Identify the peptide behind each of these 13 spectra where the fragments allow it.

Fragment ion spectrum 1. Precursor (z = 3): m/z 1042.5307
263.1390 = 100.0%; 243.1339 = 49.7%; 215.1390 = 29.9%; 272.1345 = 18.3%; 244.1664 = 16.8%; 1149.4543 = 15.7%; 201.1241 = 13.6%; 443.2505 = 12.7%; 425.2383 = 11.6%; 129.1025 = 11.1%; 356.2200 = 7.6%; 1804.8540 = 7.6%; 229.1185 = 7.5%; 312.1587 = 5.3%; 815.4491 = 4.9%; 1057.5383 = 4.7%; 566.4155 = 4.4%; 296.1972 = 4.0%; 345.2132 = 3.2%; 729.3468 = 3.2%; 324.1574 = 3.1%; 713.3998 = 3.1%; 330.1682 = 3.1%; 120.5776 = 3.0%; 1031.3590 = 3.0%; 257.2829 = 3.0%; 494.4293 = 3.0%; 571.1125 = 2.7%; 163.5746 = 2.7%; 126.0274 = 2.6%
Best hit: LEISIEEAQGIHPEYMVGDVVEIEVTPK with an M+1 precursor (60%)
What each peak is: 129.1025 (y1-H2O+); 215.1390 (a2+); 243.1339 (b2+); 244.1664 (y2+); 330.1682 (internal EIS); 345.2132 (y3+); 356.2200 (b3+); 425.2383 (b4-H2O+); 443.2505 (b4+); 815.4491 (y7+)

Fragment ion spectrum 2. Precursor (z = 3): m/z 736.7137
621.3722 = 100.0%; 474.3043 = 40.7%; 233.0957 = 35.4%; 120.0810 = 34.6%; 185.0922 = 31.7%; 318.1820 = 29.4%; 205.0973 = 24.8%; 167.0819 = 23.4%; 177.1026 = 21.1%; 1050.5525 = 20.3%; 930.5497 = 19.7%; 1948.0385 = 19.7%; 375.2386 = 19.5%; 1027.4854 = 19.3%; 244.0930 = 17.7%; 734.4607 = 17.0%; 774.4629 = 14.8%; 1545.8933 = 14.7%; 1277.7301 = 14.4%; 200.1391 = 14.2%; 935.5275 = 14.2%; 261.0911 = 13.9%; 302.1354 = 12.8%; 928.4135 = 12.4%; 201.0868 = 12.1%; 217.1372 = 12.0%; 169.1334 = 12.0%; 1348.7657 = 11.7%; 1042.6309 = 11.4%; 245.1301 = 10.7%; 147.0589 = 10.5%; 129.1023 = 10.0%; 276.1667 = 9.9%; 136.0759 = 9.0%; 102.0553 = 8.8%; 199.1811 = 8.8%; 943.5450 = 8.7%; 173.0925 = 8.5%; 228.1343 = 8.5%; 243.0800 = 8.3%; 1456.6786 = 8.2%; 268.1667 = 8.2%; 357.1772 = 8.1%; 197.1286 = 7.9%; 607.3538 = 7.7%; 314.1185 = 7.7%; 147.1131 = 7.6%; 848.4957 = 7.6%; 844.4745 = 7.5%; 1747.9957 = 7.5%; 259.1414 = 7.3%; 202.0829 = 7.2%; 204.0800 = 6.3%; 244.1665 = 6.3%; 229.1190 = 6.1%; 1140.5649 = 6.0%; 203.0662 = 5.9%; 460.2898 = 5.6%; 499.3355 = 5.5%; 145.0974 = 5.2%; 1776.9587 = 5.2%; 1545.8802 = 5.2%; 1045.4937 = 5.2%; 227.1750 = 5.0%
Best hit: EMAETLRDVIDSNIFVVSR(+14.02) (90%)
Chemical formula: C95H158N26O32S
Monoisotopic mass: 2207.1256 Da
Cleavages seen: 11 of 18
Species: Bacillus subtilis
Order taken from the database: E1-M2, A3-E4, T5-V9, S18-R19
What each peak is: 102.0553 (a1+); 120.0810 (immonium F); 173.0925 (internal AE-CO); 200.1391 (internal NI-CO); 201.0868 (internal AE); 202.0829 (internal SN); 203.0662 (internal DS); 228.1343 (internal NI); 229.1190 (internal ID); 233.0957 (a2+); 243.0800 (b2-H2O+); 259.1414 (y2-NH3+); 261.0911 (b2+); 276.1667 (y2+); 302.1354 (internal AET); 314.1185 (b3-H2O+); 375.2386 (y3+); 474.3043 (y4+); 621.3722 (y5+); 734.4607 (y6+); 848.4957 (y7+); 928.4135 (b8-H2O+); 935.5275 (y8+); 1027.4854 (b9-H2O+); 1045.4937 (b9+); 1050.5525 (y9+); 1140.5649 (b10-H2O+); 1456.6786 (b13-H2O+); 1747.9957 (y15+); 1948.0385 (y17+)

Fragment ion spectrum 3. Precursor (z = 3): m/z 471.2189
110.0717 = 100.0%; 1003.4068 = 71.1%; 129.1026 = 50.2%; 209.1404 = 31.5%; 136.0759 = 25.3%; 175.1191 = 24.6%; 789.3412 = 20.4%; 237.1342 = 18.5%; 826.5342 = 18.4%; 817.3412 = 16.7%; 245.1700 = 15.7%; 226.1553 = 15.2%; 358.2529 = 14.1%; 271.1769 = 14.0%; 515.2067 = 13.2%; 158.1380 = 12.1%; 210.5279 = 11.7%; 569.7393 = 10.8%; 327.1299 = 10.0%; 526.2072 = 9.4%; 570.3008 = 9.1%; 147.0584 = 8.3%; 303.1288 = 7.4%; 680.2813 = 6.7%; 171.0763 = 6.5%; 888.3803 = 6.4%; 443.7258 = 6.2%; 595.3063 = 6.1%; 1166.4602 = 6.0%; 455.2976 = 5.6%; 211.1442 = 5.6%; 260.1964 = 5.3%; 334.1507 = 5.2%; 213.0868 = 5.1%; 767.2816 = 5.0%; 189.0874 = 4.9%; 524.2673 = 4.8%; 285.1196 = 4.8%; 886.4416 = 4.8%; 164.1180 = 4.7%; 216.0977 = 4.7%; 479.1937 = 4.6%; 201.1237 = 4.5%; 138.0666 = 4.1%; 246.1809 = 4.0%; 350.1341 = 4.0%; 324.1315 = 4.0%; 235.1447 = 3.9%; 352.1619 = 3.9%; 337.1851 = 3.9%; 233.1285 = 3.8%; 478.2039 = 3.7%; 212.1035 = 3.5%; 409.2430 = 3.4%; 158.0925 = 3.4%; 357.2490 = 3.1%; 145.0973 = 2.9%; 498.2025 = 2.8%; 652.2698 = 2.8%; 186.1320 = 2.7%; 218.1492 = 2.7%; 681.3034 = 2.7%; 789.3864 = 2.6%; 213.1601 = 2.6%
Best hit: HVDC[+71.0371]PGHADYVK (90%)
Species: Bacillus subtilis
What each peak is: 110.0717 (immonium H); 129.1026 (y1-H2O+); 136.0759 (immonium Y); 209.1404 (a2+); 237.1342 (b2+); 246.1809 (y2+); 303.1288 (b5-H2O++); 324.1315 (internal HAD); 334.1507 (b3-H2O+); 350.1341 (internal ADY); 352.1619 (b3+); 409.2430 (y3+); 443.7258 (y8++); 478.2039 (internal PGHAD); 524.2673 (y4+); 526.2072 (b4+); 595.3063 (y5+); 680.2813 (b6+); 789.3412 (a7+); 789.3864 (y7+); 817.3412 (b7+); 886.4416 (y8+); 888.3803 (b8+); 1003.4068 (b9+); 1166.4602 (b10+)

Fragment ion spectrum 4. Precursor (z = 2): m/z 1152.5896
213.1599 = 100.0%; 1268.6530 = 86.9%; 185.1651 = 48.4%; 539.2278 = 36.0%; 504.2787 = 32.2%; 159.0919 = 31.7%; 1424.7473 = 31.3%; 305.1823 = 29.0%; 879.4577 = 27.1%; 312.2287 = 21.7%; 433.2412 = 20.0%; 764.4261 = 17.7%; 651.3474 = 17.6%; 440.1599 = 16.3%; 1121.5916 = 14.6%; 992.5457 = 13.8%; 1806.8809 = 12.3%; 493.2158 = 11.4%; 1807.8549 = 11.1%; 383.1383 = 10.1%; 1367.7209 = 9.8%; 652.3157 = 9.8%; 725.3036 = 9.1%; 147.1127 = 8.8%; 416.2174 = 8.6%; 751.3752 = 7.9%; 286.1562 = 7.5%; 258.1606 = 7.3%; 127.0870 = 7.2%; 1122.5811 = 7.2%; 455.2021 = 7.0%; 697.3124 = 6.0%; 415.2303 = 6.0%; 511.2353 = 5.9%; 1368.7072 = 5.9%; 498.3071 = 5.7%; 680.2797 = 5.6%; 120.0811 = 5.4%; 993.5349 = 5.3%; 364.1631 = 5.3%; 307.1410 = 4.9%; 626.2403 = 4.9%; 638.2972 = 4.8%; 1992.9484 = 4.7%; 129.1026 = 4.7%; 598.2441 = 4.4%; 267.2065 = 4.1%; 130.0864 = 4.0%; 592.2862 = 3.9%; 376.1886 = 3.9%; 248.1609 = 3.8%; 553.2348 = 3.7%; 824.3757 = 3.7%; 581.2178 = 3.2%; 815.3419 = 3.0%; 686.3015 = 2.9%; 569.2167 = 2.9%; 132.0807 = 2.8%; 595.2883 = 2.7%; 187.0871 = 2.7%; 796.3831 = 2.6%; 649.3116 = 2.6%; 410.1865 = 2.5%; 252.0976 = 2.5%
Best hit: LVVWN(-17.03)GPMGVFEIDLFAQGTK (70%)
What each peak is: 120.0811 (immonium F); 129.1026 (y1-H2O+); 130.0864 (y1-NH3+); 147.1127 (y1+); 159.0919 (immonium W); 185.1651 (a2+); 213.1599 (b2+); 248.1609 (y2+); 252.0976 (internal N(-17.03)GP); 258.1606 (internal VW-CO); 286.1562 (internal VW); 305.1823 (y3+); 312.2287 (b3+); 376.1886 (internal VFE); 383.1383 (internal N(-17.03)GPM); 415.2303 (y4-H2O+); 416.2174 (y4-NH3+); 433.2412 (y4+); 498.3071 (b4+); 504.2787 (y5+); 651.3474 (y6+); 764.4261 (y7+); 879.4577 (y8+); 992.5457 (y9+); 1121.5916 (y10+); 1268.6530 (y11+); 1367.7209 (y12+); 1424.7473 (y13+); 1806.8809 (y17+); 1992.9484 (y18+)

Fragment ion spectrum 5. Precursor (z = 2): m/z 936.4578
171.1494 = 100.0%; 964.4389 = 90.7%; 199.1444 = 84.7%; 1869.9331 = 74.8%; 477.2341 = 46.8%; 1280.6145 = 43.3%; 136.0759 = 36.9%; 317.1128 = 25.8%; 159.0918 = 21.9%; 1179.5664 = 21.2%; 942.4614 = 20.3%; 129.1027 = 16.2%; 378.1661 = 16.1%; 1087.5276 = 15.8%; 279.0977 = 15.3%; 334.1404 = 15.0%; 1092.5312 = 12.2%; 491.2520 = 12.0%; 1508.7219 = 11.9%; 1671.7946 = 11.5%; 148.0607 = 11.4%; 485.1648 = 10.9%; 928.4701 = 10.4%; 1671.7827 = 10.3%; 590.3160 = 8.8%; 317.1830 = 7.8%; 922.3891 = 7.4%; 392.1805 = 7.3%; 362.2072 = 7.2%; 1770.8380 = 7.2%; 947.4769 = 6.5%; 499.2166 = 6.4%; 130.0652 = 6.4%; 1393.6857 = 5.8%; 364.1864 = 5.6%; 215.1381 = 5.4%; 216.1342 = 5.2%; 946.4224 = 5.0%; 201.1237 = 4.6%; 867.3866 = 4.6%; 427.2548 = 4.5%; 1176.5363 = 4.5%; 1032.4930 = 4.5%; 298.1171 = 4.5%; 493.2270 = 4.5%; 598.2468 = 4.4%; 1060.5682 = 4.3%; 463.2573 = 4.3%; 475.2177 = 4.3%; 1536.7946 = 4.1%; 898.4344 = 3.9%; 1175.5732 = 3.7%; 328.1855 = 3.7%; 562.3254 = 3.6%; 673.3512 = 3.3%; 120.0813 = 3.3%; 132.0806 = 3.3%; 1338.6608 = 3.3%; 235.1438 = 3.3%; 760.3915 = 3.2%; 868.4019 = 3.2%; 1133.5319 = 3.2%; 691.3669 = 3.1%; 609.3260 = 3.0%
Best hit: VVYDITSKPPATIEWE with an aluminium ion in place of three protons (+23.958 Da); the site is not settled (40%)
What each peak is: 136.0759 (immonium Y); 148.0607 (y1+); 159.0918 (immonium W); 171.1494 (a2+); 199.1444 (b2+); 317.1830 (internal TSK); 334.1404 (y2+); 362.2072 (b3+); 378.1661 (internal VYD); 392.1805 (internal YDI); 477.2341 (b4+); 491.2520 (internal VYDI); 493.2270 (internal YDIT); 562.3254 (a5+); 590.3160 (b5+); 673.3512 (b6-H2O+); 691.3669 (b6+); 760.3915 (b7-H2O+)

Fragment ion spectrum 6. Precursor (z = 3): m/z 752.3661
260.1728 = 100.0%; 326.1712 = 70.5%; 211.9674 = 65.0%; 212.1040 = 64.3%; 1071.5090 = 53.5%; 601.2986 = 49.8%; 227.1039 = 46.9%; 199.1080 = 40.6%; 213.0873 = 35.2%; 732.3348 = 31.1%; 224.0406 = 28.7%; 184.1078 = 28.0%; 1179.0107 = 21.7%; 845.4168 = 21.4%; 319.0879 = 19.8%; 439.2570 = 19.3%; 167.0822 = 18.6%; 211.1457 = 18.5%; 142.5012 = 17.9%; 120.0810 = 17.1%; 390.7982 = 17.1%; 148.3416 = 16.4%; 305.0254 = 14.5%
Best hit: DPIIFAMANPNPEIMPEDAR(+14.02) (20%) / DPIIFAMANPNPEIMPE(+14.02)DAR (10%) / DPIIFAMANPNPEIMPED(+14.02)AR (5%)
The doubt is over which residue is modified.
What each peak is, assuming the first: 120.0810 (immonium F); 184.1078 (internal NP-CO); 199.1080 (internal PE-CO); 211.1457 (internal PI); 212.1040 (internal NP); 213.0873 (b2+); 227.1039 (internal PE); 260.1728 (y2+); 326.1712 (b3+); 439.2570 (b4+); 601.2986 (y5+); 732.3348 (y6+); 845.4168 (y7+); 1071.5090 (y9+)

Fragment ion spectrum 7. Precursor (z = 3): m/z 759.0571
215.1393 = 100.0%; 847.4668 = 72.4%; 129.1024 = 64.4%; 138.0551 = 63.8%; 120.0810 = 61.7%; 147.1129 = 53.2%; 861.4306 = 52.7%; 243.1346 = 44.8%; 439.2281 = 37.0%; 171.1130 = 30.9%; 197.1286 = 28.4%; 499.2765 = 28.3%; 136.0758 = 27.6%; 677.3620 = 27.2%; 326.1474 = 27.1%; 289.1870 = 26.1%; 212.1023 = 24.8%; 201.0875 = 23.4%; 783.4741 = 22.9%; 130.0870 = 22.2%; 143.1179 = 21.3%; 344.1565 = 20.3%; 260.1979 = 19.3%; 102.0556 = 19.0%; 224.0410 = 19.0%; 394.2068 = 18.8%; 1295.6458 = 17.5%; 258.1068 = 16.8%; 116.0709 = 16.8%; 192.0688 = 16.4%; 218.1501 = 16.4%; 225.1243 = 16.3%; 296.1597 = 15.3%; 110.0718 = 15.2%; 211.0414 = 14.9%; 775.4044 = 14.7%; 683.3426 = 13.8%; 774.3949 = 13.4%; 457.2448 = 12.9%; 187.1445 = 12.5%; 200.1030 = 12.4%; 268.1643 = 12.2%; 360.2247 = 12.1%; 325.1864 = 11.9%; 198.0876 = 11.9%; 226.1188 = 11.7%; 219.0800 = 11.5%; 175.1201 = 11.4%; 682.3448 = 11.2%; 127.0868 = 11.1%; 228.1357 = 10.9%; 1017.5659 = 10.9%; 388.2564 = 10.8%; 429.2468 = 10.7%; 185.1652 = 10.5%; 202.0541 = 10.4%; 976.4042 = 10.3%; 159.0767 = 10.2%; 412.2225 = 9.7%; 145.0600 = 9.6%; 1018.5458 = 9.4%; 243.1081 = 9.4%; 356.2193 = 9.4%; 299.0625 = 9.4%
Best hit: AGDTIIEPTSGN(+0.98)TGIGLAM(+15.99)VAAAK (50%) / AGDTIIEPTSGNTGIGLAM(+15.99)VAAAK with an M+1 precursor (35%)
The extra dalton could be deamidation or an isotope peak.
Species: Bacillus subtilis
What each peak is, assuming the first: 102.0556 (immonium E); 129.1024 (y1-H2O+); 130.0870 (y1-NH3+); 147.1129 (y1+); 218.1501 (y2+); 289.1870 (y3+); 360.2247 (y4+); 677.3620 (y7+); 682.3448 (b7-H2O+); 783.4741 (y9-CH4SO+); 847.4668 (y9+); 1017.5659 (y11+)

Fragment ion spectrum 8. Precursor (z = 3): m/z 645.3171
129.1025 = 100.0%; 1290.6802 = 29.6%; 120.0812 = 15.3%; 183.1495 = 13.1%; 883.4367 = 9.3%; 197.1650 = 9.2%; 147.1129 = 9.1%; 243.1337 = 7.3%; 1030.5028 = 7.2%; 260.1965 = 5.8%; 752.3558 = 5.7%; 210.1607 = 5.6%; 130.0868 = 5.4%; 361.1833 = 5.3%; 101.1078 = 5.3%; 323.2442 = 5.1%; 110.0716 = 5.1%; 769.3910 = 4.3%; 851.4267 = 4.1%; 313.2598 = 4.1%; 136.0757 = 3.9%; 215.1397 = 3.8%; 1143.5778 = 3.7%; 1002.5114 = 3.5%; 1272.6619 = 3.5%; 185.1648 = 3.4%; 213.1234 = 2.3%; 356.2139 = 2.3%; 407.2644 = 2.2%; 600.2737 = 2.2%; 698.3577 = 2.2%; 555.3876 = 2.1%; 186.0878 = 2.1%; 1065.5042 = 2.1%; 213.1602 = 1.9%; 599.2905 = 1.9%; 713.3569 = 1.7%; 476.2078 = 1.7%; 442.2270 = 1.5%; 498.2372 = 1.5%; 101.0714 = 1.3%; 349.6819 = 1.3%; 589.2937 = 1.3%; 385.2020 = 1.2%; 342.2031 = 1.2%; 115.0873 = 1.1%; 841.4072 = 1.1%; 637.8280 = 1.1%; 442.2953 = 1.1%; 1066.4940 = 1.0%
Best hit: QAREDIQNGAVYIN(+0.98)GER (90%)
Chemical formula: C80H128N26O30
Monoisotopic mass: 1932.9290 Da
Cleavages seen: 8 of 16
Species: Bacillus subtilis
Order taken from the database: Q1-D5, N8-A10, G15-R17
What each peak is: 101.0714 (a1+); 136.0757 (immonium Y); 361.1833 (y3+); 476.2078 (y4+); 589.2937 (y5+); 600.2737 (b5+); 713.3569 (b6+); 752.3558 (y6+); 841.4072 (b7+); 851.4267 (y7+); 1065.5042 (b10-H2O+); 1066.4940 (b10-NH3+)

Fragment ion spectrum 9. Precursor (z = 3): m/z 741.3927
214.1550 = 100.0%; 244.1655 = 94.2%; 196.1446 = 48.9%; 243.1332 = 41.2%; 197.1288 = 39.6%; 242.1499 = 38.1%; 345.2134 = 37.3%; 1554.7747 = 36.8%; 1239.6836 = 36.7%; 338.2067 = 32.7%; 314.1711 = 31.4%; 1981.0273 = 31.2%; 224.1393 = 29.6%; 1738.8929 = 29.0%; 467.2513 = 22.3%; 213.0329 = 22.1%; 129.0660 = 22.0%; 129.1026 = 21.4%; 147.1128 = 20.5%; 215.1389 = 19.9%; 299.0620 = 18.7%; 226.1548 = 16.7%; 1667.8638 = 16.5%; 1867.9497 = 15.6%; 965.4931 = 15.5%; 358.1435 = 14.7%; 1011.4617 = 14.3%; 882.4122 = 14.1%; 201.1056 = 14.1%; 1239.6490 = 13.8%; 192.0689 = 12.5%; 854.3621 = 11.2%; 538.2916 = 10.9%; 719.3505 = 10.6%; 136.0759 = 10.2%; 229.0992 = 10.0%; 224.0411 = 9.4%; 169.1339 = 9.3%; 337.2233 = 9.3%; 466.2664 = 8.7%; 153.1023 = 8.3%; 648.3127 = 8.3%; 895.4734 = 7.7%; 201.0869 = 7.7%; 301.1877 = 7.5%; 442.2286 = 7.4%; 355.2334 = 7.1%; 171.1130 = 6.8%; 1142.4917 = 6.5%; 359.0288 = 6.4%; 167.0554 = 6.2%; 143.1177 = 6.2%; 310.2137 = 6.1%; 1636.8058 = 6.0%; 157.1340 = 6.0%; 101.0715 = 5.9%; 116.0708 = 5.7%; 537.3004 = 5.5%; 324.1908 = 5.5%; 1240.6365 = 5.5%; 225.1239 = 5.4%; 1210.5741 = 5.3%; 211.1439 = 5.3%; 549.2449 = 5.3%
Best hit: QILEAIGE(+14.02)DPNREGLLDTPK (25%) / QILEAIGED(+14.02)PNREGLLDTPK (10%)
The doubt is over which residue is modified.
What each peak is, assuming the first: 101.0715 (a1+); 129.1026 (y1-H2O+); 143.1177 (internal IG-CO); 147.1128 (y1+); 171.1130 (internal IG); 201.0869 (internal EA); 214.1550 (a2+); 215.1389 (internal LE-CO); 224.1393 (b2-H2O+); 225.1239 (b2-NH3+); 226.1548 (y2-H2O+); 242.1499 (b2+); 243.1332 (internal LE); 244.1655 (y2+); 314.1711 (internal LEA); 337.2233 (b3-H2O+); 338.2067 (b3-NH3+); 345.2134 (y3+); 355.2334 (b3+); 442.2286 (y4-H2O+); 466.2664 (b4-H2O+); 467.2513 (b4-NH3+); 537.3004 (b5-H2O+); 538.2916 (b5-NH3+); 965.4931 (b9-H2O+); 1554.7747 (y14+); 1667.8638 (y15+); 1738.8929 (y16+); 1867.9497 (y17+); 1981.0273 (y18+)

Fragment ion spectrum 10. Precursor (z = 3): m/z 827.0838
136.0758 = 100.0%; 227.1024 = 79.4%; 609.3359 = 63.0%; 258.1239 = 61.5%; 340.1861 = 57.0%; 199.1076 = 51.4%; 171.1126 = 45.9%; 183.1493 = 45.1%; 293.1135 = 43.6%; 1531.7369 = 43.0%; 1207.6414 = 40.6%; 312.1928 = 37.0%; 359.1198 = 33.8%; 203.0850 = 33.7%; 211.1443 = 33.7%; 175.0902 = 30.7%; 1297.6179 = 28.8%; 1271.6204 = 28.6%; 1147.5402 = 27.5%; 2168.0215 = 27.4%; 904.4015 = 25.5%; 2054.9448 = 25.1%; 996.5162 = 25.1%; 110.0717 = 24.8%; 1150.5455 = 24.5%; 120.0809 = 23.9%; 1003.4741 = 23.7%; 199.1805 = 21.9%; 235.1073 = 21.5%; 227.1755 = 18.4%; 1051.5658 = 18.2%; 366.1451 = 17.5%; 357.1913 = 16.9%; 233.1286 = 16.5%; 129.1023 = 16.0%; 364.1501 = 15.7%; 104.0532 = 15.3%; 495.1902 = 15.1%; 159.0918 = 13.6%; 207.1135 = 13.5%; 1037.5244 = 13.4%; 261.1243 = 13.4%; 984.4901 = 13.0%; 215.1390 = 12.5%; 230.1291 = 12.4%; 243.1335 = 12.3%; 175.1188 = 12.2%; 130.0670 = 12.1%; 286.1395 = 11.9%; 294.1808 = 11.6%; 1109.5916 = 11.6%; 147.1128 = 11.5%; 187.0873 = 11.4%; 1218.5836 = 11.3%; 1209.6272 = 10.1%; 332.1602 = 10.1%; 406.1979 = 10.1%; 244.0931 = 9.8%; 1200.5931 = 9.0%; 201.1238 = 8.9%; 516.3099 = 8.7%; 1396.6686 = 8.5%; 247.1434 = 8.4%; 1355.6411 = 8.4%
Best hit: unknown

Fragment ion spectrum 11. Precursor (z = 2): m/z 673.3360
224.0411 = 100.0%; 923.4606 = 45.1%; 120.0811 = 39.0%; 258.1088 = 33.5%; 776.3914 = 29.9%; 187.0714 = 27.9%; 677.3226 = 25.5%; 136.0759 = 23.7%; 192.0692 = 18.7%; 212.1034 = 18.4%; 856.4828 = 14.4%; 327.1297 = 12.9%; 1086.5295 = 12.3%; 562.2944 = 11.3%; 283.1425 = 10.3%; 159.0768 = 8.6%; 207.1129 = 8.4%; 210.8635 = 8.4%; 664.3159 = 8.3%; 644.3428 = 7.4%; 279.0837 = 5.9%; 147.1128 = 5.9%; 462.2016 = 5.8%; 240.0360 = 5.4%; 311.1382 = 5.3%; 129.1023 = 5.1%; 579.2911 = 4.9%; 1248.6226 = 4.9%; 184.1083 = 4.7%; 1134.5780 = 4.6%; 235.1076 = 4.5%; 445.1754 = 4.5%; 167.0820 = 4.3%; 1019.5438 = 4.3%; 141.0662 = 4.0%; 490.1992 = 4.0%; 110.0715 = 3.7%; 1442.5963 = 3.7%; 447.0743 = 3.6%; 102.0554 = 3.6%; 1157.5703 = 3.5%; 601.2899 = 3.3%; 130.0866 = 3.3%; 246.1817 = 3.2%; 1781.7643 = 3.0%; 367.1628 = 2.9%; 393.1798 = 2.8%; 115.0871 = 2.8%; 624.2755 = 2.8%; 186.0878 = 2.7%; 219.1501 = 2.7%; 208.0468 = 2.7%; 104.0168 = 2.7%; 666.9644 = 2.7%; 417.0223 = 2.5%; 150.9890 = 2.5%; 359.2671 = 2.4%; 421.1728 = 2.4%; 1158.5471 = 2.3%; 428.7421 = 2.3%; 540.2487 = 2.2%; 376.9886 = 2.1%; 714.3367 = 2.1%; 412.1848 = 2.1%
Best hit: PNDYPDEGVIVK (99%)
Chemical formula: C60H92N14O21
Monoisotopic mass: 1344.6561 Da
Cleavages seen: 7 of 11
Species: Bacillus subtilis
Order taken from the database: P5-V9
What each peak is: 102.0554 (immonium E); 129.1023 (y1-H2O+); 130.0866 (y1-NH3+); 136.0759 (immonium Y); 147.1128 (y1+); 184.1083 (a2+); 212.1034 (b2+); 246.1817 (y2+); 327.1297 (b3+); 359.2671 (y3+); 428.7421 (y8++); 462.2016 (a4+); 490.1992 (b4+); 856.4828 (y8+); 1019.5438 (y9+); 1134.5780 (y10+); 1248.6226 (y11+)

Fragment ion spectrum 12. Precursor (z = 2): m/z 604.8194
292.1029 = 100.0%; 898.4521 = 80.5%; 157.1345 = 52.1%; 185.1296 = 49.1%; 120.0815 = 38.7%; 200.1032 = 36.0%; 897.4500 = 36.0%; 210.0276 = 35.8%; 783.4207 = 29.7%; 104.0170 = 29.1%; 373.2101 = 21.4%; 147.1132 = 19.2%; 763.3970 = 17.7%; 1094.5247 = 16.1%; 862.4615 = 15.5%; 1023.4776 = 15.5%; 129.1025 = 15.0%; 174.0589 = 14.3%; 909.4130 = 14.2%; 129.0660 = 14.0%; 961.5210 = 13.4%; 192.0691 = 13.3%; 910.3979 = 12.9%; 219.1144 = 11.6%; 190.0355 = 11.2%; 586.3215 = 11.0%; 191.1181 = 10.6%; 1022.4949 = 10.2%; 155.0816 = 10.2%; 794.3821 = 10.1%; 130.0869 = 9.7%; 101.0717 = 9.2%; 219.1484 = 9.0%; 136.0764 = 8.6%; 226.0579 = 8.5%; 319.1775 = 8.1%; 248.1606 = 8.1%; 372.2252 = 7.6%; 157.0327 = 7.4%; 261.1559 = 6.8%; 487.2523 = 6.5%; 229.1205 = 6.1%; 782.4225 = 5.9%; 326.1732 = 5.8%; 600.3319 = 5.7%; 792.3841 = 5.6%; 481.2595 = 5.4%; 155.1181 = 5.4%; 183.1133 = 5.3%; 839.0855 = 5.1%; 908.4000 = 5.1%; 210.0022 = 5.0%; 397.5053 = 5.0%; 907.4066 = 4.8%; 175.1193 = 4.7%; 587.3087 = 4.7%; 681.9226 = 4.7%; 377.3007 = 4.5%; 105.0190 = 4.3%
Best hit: GAAFVYINPQ(+0.98)K (70%) / GAAFVYIN(+0.98)PQK (25%)
The doubt is over which residue is modified.
Species: Bacillus subtilis
What each peak is, assuming the first: 101.0717 (a2+); 120.0815 (immonium F); 129.0660 (b2+); 129.1025 (y1-H2O+); 130.0869 (y1-NH3+); 136.0764 (immonium Y); 147.1132 (y1+); 200.1032 (b3+); 373.2101 (y3+); 487.2523 (y4+); 600.3319 (y5+); 763.3970 (y6+); 862.4615 (y7+)

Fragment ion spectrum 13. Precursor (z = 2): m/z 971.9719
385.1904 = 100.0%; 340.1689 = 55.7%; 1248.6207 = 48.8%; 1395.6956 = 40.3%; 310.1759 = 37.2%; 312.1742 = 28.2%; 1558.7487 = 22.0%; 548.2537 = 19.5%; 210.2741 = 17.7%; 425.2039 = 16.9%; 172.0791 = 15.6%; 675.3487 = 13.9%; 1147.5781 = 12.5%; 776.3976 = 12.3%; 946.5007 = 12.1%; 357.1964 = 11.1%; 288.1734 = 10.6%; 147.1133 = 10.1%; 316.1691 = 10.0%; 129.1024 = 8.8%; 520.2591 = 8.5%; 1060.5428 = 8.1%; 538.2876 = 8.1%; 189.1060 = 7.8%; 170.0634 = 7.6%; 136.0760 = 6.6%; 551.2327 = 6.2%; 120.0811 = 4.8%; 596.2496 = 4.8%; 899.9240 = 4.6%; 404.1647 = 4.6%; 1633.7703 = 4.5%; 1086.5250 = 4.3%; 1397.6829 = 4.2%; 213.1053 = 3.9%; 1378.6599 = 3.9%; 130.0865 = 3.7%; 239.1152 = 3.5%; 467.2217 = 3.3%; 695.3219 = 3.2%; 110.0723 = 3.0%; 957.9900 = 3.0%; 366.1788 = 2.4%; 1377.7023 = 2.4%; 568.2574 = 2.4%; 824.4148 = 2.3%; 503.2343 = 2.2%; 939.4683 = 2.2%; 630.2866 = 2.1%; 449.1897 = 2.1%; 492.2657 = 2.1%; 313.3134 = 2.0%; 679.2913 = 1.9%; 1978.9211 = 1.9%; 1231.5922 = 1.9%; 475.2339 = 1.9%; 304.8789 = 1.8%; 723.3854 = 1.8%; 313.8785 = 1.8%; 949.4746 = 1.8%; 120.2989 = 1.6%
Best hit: unassigned

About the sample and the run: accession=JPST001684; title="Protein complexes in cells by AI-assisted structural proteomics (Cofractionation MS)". The analysed material came from Bacillus subtilis subsp. subtilis str. 168. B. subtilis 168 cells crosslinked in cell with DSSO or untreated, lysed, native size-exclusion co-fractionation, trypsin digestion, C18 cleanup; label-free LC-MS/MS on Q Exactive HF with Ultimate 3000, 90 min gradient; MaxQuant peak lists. The peptides come from proteins digested with trypsin.